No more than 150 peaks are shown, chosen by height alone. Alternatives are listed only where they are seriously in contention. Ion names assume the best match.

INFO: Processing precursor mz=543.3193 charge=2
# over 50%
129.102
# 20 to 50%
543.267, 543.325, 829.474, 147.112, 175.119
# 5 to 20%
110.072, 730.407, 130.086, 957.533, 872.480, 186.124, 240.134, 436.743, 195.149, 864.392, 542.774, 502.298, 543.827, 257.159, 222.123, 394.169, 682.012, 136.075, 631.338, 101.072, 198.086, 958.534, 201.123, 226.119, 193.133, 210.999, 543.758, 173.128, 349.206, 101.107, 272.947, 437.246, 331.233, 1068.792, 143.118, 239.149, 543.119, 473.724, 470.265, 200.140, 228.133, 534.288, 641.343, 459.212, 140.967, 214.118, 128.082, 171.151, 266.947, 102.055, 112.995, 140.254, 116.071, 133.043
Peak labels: 101.072 (imm. Q) | 101.107 (a1) | 102.055 (imm. E) | 129.102 (y1-H2O) | 130.086 (y1-NH3) | 147.112 (y1) | 200.140 (y2-H2O) | 201.123 (y2-NH3) | 239.149 (b2-H2O) | 240.134 (b2-NH3) | 257.159 (b2) | 331.233 (y3) | 470.265 (b9^2) | 502.298 (y5) | 631.338 (y6) | 730.407 (y7) | 829.474 (y8) | 957.533 (y9) | 958.534 (y9+i)
Shortlist:
* KQVVEGNLAK	99%
Modified residues: none
Calculated monoisotopic mass: 1084.6241 Da
Intensity explained: 43%
Observed mass: 1084.624 Da

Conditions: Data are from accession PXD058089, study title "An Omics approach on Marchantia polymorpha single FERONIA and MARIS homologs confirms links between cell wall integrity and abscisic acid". The analysed material came from Marchantia polymorpha. Recorded for this sample: run type: fraction series; material: thallus with rhizoids; pooled conditions: Tak-1, Tak-2, Mpfer-1, Mpmri-1; extract: strong cation exchange fractionation; fraction: SCX fraction 7. Proteolysis was carried out with trypsin. For these measurements the instrument was Q Exactive Plus and fragmentation was done by HCD.